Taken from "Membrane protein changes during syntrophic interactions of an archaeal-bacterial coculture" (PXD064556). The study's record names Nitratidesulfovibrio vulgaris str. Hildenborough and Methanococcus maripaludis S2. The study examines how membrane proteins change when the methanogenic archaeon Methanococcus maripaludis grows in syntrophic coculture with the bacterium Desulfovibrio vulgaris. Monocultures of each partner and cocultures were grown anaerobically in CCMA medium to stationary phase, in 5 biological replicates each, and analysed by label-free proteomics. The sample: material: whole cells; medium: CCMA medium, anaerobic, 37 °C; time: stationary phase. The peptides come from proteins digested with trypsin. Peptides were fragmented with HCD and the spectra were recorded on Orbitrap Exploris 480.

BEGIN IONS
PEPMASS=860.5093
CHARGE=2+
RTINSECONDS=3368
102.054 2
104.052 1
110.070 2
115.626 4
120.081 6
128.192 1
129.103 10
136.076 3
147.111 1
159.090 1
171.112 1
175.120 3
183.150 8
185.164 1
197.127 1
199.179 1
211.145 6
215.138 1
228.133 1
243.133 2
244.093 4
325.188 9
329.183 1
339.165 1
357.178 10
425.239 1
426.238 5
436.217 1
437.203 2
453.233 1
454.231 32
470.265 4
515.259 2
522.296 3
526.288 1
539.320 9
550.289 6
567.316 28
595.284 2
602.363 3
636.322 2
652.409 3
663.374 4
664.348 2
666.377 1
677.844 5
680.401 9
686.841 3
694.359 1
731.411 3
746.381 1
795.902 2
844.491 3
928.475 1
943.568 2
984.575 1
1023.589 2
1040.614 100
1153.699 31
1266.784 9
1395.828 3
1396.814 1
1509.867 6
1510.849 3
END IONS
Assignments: y1 +R = 175.12, y5 = 602.36, y6 +E = 731.41, y7 +I = 844.49, y8 +V = 943.57, y9 +P = 1040.61, y10 +I = 1153.70, y11 +I = 1266.78, y12 +E = 1395.83, y13 +N = 1509.87, b2 +PL = 211.15, b3 +N = 325.19, b4 +E = 454.23, b5 +I = 567.32, b6 +I = 680.40, y9-NH3 = 1023.59, b4-H2O = 436.22, b4-NH3 = 437.20, b5-NH3 = 550.29, b6-NH3 = 663.37, a2 = 183.15, a4 = 426.24, a5 = 539.32, a6 = 652.41, internal EI-CO = 215.14, internal EI = 243.13, internal NE = 244.09, internal LNE-H2O = 339.17, internal LNE = 357.18, internal LNEI = 470.27
Plausible peptides:
1) PLNEIIPVIENLISR (prob. 99%)
Modifications: none
Molecular formula: C78H134N20O23
Calculated monoisotopic mass: 1718.9931 Da
Bonds covered: 10 of 14
Neutral mass: 1719.004 Da